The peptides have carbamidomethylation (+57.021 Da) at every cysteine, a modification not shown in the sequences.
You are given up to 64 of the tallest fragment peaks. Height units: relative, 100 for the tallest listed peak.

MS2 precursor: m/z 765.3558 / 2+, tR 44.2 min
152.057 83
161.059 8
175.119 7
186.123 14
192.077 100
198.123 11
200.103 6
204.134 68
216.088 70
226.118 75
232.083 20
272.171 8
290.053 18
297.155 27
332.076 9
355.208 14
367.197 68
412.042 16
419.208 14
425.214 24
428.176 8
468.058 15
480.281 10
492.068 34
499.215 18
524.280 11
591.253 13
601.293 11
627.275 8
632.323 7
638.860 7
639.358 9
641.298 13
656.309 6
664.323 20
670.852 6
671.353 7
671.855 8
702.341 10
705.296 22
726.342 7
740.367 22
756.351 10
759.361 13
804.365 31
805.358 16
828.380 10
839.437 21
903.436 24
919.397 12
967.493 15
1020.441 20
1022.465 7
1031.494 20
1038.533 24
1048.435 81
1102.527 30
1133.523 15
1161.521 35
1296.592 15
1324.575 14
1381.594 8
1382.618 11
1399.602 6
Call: SDPQAQVVNGDM(+15.99)PR
How sure: 99%
Alternative assignments: none close
Calculated mass: 1528.6940 Da
Precursor mass error: +2.0 ppm
Bond coverage: 10 of 13
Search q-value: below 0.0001
Source protein: Vitamin B12-dependent ribonucleotide reductase (SPO3194, Q5LNK9)
Precursor neutral mass: 1528.697 Da
Order taken from the database: S1-D2, P3-Q4, G10-D11
Assigned peaks: y1 = 175.119 | y2 = 272.171 | y3-CH4SO = 355.208 | y3 = 419.208 | b4 = 428.176 | b5 = 499.215 | y5 = 591.253 | b6 = 627.275 | y12-CH4SO 2+ = 632.323 | y6-CH4SO = 641.298 | y12 2+ = 664.323 | y6 = 705.296 | b7 = 726.342 | y7-CH4SO = 740.367 | prec-H2O 2+ = 756.351 | y7 = 804.365 | y8-CH4SO = 839.437 | y8 = 903.436 | y9-CH4SO = 967.493 | y9 = 1031.494 | y10-CH4SO = 1038.533 | y10 = 1102.527
Likely also present: RVSEETGCEIYGK/2 at m/z 764.36, with y2 = 204.134 | y3 = 367.197 | y4 = 480.281 | b5 = 601.293 | b6 = 702.341 | b7 = 759.361 | b8 = 919.397 | b9 = 1048.435 | b10 = 1161.521 | b11 = 1324.575 | b12 = 1381.594

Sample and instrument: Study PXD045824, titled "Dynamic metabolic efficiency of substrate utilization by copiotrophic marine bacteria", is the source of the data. The study covers Alteromonas macleodii and Ruegeria pomeroyi DSS-3. Recorded for this sample: strain: DSS-3; material: cells; medium: glucose + acetate. Digested with trypsin. MS used: Orbitrap Fusion.